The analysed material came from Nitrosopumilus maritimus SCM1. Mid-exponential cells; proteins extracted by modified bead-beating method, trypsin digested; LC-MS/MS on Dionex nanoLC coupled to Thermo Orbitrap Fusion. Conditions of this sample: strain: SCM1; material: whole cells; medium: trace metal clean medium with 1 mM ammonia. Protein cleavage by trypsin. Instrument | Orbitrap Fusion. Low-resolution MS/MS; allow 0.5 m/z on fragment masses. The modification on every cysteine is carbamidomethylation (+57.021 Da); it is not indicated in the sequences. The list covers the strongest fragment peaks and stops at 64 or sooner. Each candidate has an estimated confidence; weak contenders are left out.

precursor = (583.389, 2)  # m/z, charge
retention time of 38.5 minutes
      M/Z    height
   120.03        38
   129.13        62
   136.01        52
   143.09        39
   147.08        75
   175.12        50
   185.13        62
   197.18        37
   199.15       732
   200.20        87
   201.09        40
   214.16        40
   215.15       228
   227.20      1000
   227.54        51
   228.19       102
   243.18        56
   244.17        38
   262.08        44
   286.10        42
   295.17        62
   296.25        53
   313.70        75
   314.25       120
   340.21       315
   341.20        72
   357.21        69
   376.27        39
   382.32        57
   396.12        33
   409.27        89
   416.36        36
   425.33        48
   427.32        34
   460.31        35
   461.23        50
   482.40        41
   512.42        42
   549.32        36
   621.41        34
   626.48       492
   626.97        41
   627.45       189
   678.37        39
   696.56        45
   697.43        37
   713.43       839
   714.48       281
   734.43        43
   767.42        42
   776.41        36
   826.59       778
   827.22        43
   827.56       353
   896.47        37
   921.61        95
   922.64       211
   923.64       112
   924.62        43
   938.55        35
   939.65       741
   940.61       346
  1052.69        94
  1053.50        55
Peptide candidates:
1. ILILSPIIQR, 99%
Mods: none
Formula: C55H100N14O13
Calculated monoisotopic mass: 1164.7594 Da
Observed mass: 1164.763 Da
Residues whose order the peaks leave open: P6-I7, I8-Q9
Peaks accounted for: 175.12 [y1], 199.15 [a2], 227.20 [b2], 286.10 [y2-NH3], 313.70 [y5 2+], 340.21 [b3], 357.21 [y6 2+], 416.36 [y3], 425.33 [a4], 626.48 [y5], 713.43 [y6], 714.48 [y6 isotope], 826.59 [y7], 921.61 [y8-H2O], 922.64 [y8-NH3], 923.64 [y8-NH3 isotope], 939.65 [y8], 940.61 [y8 isotope], 1052.69 [y9], 1053.50 [y9 isotope]